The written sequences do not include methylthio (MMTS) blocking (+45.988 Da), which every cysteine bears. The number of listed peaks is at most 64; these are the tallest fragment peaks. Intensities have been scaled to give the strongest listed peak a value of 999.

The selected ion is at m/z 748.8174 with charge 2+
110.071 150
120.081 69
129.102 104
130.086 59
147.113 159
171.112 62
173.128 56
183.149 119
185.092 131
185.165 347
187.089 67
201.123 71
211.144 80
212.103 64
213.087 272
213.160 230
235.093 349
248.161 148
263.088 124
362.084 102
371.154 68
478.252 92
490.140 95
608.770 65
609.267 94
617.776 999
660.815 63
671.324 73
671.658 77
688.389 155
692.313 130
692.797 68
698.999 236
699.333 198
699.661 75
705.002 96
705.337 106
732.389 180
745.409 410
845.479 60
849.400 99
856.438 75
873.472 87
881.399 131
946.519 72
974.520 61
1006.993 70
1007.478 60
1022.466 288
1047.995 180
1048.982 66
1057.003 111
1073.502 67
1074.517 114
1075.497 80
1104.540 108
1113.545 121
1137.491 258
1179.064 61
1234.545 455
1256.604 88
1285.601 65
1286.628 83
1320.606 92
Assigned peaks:
- 147.113: y1
- 248.161: y2
- 478.252: y4
- 688.389: y6
- 745.409: y7
- 873.472: y8
- 1022.466: y9
- 1137.491: y10
- 1234.545: y11
- 617.776: y11²⁺
- 263.088: b2
- 129.102: y1-H2O
- 130.086: y1-NH3
- 856.438: y8-NH3
- 608.770: y11-H2O²⁺
- 609.267: y11-NH3²⁺
- 235.093: a2
- 183.149: internal PL-CO
- 185.092: internal PD-CO
- 211.144: internal PL
- 213.087: internal PD
- 362.084: internal CPD
- 490.140: internal PDCQ
Likeliest peptide: ICPDCQGPLTETK
Posterior probability: 0.99
Monoisotopic mass: 1495.6179 Da; Precursor error: +1.5 ppm; Cleavages seen: 9 of 12; Protein: Probable proline--tRNA ligase, mitochondrial (Pars2, Q5M7W7); Taxon: Rattus norvegicus; Observed mass: 1495.620 Da; Residues the ladder does not order: I1-C2, P8-L9, T10-E11

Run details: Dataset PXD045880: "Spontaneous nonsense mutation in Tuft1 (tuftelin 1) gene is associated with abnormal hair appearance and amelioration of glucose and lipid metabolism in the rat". The sample was taken from Rattus norvegicus. Experimental condition: strain: BXH6 recombinant inbred; material: liver; genotype: wild type. Protease: trypsin. The mass spectrometer used was Orbitrap Exploris 480, with HCD as the fragmentation method.